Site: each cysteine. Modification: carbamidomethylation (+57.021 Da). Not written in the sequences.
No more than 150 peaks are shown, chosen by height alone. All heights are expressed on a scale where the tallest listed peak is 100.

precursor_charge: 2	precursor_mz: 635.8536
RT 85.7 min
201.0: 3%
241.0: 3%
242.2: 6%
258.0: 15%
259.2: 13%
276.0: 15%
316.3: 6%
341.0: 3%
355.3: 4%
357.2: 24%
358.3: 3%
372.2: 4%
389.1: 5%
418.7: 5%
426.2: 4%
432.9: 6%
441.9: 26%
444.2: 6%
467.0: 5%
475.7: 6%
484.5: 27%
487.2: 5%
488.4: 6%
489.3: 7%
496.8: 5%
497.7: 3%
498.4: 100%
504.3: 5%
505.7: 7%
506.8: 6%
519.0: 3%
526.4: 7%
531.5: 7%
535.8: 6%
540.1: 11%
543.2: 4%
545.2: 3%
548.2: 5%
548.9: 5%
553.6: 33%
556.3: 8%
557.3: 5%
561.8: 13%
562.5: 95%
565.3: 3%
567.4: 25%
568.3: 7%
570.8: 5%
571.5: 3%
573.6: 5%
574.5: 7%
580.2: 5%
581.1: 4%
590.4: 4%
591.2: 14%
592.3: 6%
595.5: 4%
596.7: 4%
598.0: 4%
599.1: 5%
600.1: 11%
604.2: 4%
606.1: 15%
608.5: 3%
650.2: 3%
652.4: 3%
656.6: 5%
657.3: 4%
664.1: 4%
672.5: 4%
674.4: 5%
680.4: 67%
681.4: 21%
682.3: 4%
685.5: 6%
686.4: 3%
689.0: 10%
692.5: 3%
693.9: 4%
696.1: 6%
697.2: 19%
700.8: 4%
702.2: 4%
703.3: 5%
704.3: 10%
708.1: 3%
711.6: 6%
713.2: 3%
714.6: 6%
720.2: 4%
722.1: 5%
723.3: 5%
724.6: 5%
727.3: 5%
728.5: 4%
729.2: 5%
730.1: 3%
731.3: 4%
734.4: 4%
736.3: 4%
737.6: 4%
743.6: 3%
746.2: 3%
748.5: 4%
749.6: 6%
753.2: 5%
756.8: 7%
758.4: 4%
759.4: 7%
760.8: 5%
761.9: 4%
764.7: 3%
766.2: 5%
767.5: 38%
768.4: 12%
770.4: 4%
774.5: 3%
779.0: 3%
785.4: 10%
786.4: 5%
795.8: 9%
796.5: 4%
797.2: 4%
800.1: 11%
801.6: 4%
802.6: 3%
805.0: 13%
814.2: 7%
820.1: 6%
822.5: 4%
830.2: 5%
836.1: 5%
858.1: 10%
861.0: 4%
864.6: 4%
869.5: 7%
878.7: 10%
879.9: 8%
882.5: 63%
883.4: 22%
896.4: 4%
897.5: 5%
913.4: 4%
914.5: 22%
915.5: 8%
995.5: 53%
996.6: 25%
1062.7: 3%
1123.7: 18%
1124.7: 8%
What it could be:
1. SLRPILSDLQE: 99%
Modifications: none | Molecular formula: C55H95N15O19 | Calculated monoisotopic mass: 1269.6929 Da | Error: -0.2 ppm | Share of listed intensity explained: 50% | Backbone bonds with an ion: 8 of 10 | Source protein: Phosphoribosylformylglycinamidine synthase (ade3, O14228) | Residues: 49-59 | Taxon: Schizosaccharomyces pombe | Residues the ladder does not order: S1-L2, P4-I5
Interpreted peaks:
- b2, 201.0
- y2-H2O, 258.0
- y2, 276.0
- b3, 357.2
- b3 13C, 358.3
- y3-NH3, 372.2
- a4, 426.2
- b8++, 441.9
- b9++, 498.4
- y4, 504.3
- b10++, 562.5
- b5, 567.4
- b5 13C, 568.3
- y5, 591.2
- b6, 680.4
- b6 13C, 681.4
- y6, 704.3
- b7, 767.5
- b7 13C, 768.4
- b8, 882.5
- b8 13C, 883.4
- y8, 914.5
- y8 13C, 915.5
- b9, 995.5
- b9 13C, 996.6
- b10, 1123.7
- b10 13C, 1124.7

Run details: This one is from Schizosaccharomyces pombe OY26. The study compares proteases alternative to trypsin (elastase, AspN, GluC, chymotrypsin, proteinase K), alone or in sequential digestion with trypsin, for protein identification and sequence coverage in fission yeast whole cell lysates. The runs deposited here are replicate digests of one lysate with AspN or GluC. Recorded for this sample: strain: oy26; material: whole cell lysate; extract: in-gel digest with GluC. Digestion was done with Glu-C. Measured on LTQ Orbitrap Elite (CID). Fragment masses are of low resolution, good to about 0.5 m/z.